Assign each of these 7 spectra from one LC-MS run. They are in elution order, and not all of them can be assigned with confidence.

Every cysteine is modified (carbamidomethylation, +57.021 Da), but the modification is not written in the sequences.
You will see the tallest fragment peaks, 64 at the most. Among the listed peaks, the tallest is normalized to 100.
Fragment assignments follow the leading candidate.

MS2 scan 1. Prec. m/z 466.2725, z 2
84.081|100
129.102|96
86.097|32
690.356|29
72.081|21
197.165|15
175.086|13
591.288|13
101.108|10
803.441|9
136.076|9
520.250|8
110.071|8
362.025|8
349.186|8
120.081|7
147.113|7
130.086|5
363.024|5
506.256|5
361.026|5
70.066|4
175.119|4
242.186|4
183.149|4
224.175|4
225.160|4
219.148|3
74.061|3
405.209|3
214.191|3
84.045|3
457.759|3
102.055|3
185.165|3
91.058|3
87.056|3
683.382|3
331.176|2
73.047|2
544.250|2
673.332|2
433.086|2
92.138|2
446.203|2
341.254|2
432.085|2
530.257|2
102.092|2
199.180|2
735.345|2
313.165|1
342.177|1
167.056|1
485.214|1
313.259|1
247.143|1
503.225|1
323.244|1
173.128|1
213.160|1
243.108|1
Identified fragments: imm(E-H2O) (84.045) | imm(K-NH3) (84.081) | imm(L/I) (86.097) | a(1) (101.108) | imm(E) (102.055) | y(1) (175.119) | a(2) (214.191) | b(2)-H2O (224.175) | b(2)-NH3 (225.160) | b(2) (242.186) | parent-NH3(2+) (457.759) | y(5)-NH3 (673.332) | y(5) (690.356) | y(6) (803.441)
Best candidate: KLICEIR
ID confidence: 50%
Runners-up: none found

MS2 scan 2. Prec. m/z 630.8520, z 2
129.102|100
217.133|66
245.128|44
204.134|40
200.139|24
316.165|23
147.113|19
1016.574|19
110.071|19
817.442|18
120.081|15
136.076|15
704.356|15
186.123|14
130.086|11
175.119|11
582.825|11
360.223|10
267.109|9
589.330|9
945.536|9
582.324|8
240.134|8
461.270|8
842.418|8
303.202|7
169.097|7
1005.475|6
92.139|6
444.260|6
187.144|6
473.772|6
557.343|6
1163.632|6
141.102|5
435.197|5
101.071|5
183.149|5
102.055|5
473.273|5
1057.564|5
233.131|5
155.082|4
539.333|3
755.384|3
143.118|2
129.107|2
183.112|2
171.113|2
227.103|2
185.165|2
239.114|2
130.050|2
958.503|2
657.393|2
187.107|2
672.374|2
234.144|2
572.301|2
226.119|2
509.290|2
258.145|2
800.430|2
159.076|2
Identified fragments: imm(Q) (101.071) | imm(E) (102.055) | y(1)-H2O (129.102) | y(1)-NH3 (130.086) | y(1) (147.113) | a(2) (217.133) | b(2) (245.128) | y(2)-H2O (258.145) | b(3) (316.165) | b(4) (444.260) | y(8)(2+) (473.273) | y(8)(2+) 13C (473.772) | y(7) (817.442) | y(8) (945.536) | y(9) (1016.574)
Best candidate: LMAKKGQVEEK
ID confidence: 50%
Runners-up: none found

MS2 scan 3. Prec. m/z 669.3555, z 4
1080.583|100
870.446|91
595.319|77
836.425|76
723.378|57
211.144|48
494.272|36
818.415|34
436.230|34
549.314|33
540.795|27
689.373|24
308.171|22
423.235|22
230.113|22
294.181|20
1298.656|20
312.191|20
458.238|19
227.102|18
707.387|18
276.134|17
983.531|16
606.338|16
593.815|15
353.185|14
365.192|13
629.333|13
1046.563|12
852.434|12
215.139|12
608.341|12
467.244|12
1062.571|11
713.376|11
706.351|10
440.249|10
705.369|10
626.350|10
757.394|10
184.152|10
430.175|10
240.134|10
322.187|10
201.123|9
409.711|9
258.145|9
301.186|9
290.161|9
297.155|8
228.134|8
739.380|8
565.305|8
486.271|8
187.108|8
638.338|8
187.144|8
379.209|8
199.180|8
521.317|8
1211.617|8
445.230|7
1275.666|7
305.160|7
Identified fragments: none
Best candidate: unidentified

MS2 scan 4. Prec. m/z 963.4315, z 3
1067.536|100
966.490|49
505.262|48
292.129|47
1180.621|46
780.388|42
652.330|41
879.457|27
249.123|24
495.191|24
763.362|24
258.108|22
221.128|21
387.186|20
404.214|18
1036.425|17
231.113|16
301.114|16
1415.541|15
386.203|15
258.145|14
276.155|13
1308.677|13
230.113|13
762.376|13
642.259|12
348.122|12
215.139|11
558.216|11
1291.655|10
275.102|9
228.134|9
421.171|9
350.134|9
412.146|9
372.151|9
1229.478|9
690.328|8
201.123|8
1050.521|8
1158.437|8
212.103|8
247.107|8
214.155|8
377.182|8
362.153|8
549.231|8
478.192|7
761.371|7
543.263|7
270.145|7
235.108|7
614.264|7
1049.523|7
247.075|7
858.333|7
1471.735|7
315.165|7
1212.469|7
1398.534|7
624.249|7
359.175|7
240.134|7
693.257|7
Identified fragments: none
Best candidate: none found

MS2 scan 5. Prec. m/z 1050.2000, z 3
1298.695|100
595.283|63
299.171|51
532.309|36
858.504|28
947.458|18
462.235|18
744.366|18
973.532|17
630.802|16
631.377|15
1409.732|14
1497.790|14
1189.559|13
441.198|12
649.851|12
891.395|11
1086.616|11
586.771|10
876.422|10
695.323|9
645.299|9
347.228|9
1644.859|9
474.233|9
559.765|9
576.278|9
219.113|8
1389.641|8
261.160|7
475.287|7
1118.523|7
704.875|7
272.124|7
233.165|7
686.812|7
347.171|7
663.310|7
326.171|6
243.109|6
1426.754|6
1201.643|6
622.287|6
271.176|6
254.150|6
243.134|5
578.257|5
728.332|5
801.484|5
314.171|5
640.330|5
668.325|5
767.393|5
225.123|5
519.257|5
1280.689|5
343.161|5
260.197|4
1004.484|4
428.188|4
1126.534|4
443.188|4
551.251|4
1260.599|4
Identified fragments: none
Best candidate: unknown

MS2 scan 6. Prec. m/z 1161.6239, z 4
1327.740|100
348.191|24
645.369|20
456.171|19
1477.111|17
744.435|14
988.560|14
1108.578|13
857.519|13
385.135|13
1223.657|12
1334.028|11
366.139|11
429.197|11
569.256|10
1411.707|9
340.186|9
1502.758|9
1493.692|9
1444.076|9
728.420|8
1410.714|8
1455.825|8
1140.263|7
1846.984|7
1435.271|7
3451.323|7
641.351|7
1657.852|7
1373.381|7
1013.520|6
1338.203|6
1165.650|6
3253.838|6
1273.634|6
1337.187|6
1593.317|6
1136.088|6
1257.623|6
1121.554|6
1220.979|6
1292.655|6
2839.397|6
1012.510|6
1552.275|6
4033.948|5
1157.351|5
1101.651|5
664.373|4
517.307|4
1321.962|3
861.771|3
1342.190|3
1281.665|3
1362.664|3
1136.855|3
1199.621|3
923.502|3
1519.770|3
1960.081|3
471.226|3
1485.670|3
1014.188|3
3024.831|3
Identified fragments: none
Best candidate: unassigned

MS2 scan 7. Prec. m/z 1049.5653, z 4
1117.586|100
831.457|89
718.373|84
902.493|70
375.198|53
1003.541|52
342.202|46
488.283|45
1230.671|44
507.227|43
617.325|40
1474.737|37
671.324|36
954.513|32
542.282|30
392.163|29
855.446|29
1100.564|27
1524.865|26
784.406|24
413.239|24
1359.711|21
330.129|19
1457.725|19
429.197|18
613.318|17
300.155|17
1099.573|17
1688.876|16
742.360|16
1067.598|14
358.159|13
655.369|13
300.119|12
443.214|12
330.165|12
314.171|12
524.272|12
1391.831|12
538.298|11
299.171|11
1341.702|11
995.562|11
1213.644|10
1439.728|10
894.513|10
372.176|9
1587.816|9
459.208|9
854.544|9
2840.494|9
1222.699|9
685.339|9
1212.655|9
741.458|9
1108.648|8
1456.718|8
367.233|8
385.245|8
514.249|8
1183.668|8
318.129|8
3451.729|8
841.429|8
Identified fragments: none
Best candidate: no reliable match
A peptide near this m/z would explain some peaks: LEVAEEIAVLTISRPAALNALNSETLDELNTALTEIEAR/4 at m/z 1049.06, with b(3) (342.202) | y(3) (375.198) | b(4) (413.239) | y(4) (488.283) | b(5) (542.282) | y(5) (617.325) | b(6) (671.324) | y(6) (718.373) | b(7) (784.406) | y(7) (831.457) | b(8) (855.446) | y(8) (902.493) | b(9) (954.513) | y(9) (1003.541) | b(10) (1067.598) | y(10) (1117.586) | y(11) (1230.671) | y(12) (1359.711) | y(13) (1474.737) | b(14) (1524.865) | y(14) (1587.816) | y(15) (1688.876)

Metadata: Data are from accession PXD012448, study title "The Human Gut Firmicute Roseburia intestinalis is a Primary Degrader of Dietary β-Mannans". Source species: Roseburia intestinalis L1-82. Sample conditions: strain: L1-82; genome: PRJNA30005; medium: YCFA with 0.5% glucose; time: mid-exponential phase. The protease here was trypsin. The instrument was Q Exactive, and the fragmentation method was HCD.